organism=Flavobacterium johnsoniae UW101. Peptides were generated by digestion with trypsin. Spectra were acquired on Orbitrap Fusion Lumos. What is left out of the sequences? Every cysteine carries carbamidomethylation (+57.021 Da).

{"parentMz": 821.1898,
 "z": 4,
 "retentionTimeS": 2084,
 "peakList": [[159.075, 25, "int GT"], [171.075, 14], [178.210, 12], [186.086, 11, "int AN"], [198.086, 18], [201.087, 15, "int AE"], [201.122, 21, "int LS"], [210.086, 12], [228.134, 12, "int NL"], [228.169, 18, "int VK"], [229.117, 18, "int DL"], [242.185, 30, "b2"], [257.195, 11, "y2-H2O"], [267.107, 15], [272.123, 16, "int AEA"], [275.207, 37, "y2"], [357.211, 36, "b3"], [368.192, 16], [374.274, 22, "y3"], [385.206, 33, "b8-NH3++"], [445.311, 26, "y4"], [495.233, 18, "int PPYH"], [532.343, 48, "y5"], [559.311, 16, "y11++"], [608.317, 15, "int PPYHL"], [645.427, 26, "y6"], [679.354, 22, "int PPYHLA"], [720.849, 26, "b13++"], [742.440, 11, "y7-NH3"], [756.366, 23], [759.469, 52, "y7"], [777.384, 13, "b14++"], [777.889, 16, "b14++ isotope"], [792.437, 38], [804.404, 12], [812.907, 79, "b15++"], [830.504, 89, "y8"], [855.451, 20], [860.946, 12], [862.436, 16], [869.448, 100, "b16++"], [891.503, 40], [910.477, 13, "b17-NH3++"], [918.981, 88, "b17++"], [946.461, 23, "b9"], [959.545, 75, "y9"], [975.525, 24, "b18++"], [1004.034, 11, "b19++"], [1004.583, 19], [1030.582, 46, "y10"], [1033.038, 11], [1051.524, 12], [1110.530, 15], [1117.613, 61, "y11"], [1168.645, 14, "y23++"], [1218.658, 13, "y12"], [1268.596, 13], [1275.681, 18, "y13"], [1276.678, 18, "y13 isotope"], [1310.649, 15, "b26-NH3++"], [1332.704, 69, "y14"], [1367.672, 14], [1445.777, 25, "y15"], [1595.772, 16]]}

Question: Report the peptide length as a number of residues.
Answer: Peptide length = 32 residues.

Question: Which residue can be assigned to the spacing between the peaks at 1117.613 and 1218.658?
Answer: A difference of 101.045 is observed; it matches threonine (T), residue mass 101.048.

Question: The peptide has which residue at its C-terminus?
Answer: K (lysine).

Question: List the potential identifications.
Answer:
* IKDLGTSACPPYHLALVIGGTSAEANLSAVKK 98%

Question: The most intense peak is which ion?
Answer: m/z 869.448: b16++, the first 16 residues (IKDLGTSACPPYHLAL), charge 2+.

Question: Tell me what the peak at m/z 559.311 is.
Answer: Identity of m/z 559.311: y11++ - the last 11 residues (SAEANLSAVKK), charge 2+.